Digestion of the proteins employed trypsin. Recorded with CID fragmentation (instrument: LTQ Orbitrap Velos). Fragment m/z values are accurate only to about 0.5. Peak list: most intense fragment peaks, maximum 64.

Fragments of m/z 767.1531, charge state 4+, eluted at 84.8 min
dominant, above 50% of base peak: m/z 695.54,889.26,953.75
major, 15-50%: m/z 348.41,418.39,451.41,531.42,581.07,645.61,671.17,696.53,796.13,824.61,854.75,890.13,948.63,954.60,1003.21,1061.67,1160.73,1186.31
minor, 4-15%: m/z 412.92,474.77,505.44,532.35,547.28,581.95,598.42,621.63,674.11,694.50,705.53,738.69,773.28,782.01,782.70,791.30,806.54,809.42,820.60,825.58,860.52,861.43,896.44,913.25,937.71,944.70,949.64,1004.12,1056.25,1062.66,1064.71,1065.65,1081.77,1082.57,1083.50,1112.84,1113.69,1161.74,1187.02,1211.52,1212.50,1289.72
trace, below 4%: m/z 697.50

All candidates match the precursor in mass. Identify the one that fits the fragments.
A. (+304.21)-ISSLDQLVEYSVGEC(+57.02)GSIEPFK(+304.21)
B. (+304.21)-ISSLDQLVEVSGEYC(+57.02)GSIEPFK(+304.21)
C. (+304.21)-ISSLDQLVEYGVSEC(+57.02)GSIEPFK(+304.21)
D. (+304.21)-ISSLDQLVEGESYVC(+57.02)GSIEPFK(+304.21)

D fits best. In terms of matched b and y ions, the counts are 20 for A, 21 for B, 20 for C and 23 for D.

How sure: 99%
Fragment annotation: {"y3": 695.54, "y13^2": 889.26, "y14^2": 953.75, "b7^2": 531.42, "b8^2": 581.07, "y3 M+1": 696.53, "y4": 824.61, "b7": 1061.67, "b6": 948.63, "b1": 418.39, "y3^2": 348.41, "b8": 1160.73, "b9^2": 645.61, "y9^2": 671.17, "y15^2": 1003.21, "y1": 451.41, "b13-H2O^2": 854.75, "y11^2": 796.13, "b19^2": 1186.31, "y4 M+1": 825.58, "b11^2": 738.69, "b7 M+1": 1062.66, "b14^2": 913.25, "b8 M+1": 1161.74, "b17-H2O^2": 1056.25, "y8^2": 621.63, "b4": 705.53, "y2": 598.42, "b6 M+1": 949.64, "y7-NH3": 1064.71, "y12^2": 860.52, "b18-H2O^2": 1112.84, "y4-H2O": 806.54, "b12^2": 782.01, "b9": 1289.72, "y4^2": 412.92, "b2": 505.44, "y7": 1081.77, "y5": 937.71, "y7-NH3 M+1": 1065.65, "b5": 820.60}